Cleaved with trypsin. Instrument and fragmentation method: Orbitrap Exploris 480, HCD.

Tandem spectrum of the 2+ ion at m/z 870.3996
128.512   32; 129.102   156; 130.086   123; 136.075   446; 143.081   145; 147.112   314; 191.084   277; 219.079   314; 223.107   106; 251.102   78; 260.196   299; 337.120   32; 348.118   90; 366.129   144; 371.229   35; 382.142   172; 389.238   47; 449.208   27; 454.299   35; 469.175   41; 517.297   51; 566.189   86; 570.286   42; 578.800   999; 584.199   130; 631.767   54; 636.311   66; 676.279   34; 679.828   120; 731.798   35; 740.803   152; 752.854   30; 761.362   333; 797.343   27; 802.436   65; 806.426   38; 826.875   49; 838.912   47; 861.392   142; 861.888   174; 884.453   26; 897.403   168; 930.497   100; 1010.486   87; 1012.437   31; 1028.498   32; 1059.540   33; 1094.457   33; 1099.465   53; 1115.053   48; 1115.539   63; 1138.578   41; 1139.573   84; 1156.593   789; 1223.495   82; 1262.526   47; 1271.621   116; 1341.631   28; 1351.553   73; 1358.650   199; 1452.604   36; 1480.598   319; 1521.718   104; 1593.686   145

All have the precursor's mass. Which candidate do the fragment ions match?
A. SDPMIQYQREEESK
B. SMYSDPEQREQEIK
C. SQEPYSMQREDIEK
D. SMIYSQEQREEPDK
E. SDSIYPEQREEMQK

SMYSDPEQREQEIK, choice B. Matched b and y ions stand at 4 for A, 28 for B, 7 for C, 7 for D and 4 for E.

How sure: confident
Assignments: 578.800 [y9++], 1156.593 [y9], 136.075 [immonium Y], 761.362 [y12++], 1480.598 [b12], 219.079 [b2], 147.112 [y1], 260.196 [y2], 191.084 [a2], 1358.650 [y11], 861.888 [prec-NH3++], 382.142 [b3], 129.102 [y1-H2O], 740.803 [b12++], 1593.686 [b13], 366.129 [internal-YSD], 861.392 [prec-H2O++], 584.199 [b5], 130.086 [y1-NH3], 679.828 [y11++], 1271.621 [y10], 223.107 [internal-YS-CO], 1521.718 [y12], 930.497 [y7], 348.118 [internal-YSD-H2O], 566.189 [b5-H2O], 1139.573 [y9-NH3], 1223.495 [b10], 251.102 [internal-YS], 1351.553 [b11], 636.311 [y10++], 802.436 [y6], 517.297 [y4], 826.875 [y13++], 389.238 [y3], 570.286 [y9-NH3++], 469.175 [b4], 1138.578 [y9-H2O], 1452.604 [a12], 371.229 [y3-H2O], 731.798 [b12-H2O++], 676.279 [b11++], 1094.457 [b9], 1059.540 [y8], 752.854 [y12-NH3++], 1341.631 [y11-NH3], 797.343 [b13++]